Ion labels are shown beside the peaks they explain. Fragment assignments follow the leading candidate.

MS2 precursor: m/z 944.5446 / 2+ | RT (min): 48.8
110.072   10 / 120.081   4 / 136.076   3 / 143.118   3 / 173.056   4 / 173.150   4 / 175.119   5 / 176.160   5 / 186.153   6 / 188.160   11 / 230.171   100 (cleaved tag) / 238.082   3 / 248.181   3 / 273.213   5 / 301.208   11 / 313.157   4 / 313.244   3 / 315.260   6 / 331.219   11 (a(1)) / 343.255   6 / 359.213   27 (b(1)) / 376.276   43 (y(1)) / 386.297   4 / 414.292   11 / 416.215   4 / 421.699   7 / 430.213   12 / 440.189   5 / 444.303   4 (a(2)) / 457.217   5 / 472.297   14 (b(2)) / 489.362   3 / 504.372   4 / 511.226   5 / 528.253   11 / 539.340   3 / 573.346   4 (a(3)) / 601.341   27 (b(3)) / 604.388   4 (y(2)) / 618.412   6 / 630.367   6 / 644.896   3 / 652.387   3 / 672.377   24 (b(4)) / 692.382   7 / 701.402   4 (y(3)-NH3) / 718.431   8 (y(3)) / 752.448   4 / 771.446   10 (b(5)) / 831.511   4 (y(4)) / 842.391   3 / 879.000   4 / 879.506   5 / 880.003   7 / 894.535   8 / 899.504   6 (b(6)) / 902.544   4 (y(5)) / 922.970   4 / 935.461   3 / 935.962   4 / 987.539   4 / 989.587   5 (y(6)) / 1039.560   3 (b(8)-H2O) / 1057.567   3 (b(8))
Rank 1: [+229.1629]-ELEAVQSAINK[+100.0160]K[+229.1629] (confidence 0.90)
Modifications: a TMT 6/10/11-plex tag on the N-terminus, succinylation on K11 and a TMT 6/10/11-plex tag on K12
Share of listed intensity explained: 56%
Bond coverage: 11 of 11
Protein: Titin (Ttn, A2ASS6)
Taxon: Mus musculus
Order not shown by the fragments: none

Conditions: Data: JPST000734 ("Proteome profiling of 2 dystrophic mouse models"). The sample originates from Mus musculus. Digestion protease: trypsin. Fragment spectra were generated by HCD and measured on Q Exactive.